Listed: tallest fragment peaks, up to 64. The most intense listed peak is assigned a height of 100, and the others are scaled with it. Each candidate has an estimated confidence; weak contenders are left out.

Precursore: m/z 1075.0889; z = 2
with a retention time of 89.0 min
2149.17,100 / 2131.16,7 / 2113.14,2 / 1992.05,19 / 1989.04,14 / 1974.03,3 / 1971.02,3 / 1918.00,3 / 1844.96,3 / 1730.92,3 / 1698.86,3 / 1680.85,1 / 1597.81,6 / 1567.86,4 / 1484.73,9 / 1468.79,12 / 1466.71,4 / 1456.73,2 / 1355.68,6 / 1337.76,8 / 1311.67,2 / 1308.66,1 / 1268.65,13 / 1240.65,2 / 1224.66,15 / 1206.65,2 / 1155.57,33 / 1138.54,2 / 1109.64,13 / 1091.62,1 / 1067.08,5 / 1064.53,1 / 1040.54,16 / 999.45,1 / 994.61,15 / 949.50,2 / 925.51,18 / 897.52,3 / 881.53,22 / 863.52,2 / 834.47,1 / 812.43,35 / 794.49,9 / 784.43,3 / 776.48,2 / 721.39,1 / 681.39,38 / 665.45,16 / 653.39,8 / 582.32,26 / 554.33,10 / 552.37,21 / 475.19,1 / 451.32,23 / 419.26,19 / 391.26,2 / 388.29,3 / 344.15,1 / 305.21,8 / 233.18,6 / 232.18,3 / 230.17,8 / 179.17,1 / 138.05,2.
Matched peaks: intact tag (305.21); IDD internal (344.15); a1 (391.26); b1 (419.26); y1 (451.32); MIDD internal (475.19); y2 (552.37); a2 (554.33); b2 (582.32); a3 (653.39); y3 (665.45); b3 (681.39); y4-H2O (776.48); y11^2 (784.43); y4 (794.49); b4 (812.43); y5-H2O (863.52); y5 (881.53); a5 (897.52); b5 (925.51); y6 (994.61); b6 (1040.54); y7-H2O (1091.62); y7 (1109.64); b7-NH3 (1138.54); b7 (1155.57); y8-H2O (1206.65); y8 (1224.66); a8 (1240.65); b8 (1268.65); y9 (1337.76); b9 (1355.68); a10 (1456.73); b10-H2O (1466.71); y10 (1468.79); b10 (1484.73); y11 (1567.86); b11 (1597.81); b12-H2O (1680.85); b12 (1698.86); y12 (1730.92); p (2149.17)
Sequence: [TMTpro]-NYVMIDDISELTK[TMTpro] (near certain, 99%)
Mods: a TMTpro tag on the N-terminus and a TMTpro tag on K13
Precursor error: -0.0 ppm
Cleavages seen: 12 of 12
Source protein: Protein bassoon (Bsn, O88778)
Residues: 3224-3236
Species: Rattus norvegicus
Residues the ladder does not order: none

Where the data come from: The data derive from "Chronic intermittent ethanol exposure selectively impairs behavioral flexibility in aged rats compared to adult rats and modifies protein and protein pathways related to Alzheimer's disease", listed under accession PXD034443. In terms of species, the sample is from Rattus norvegicus. Experimental condition: material: hippocampus; time: aged (70 weeks old at start); tmt mix: ethanol gavage and water gavage rats; fraction: 1. enzyme=trypsin. Source instrument: Q Exactive HF.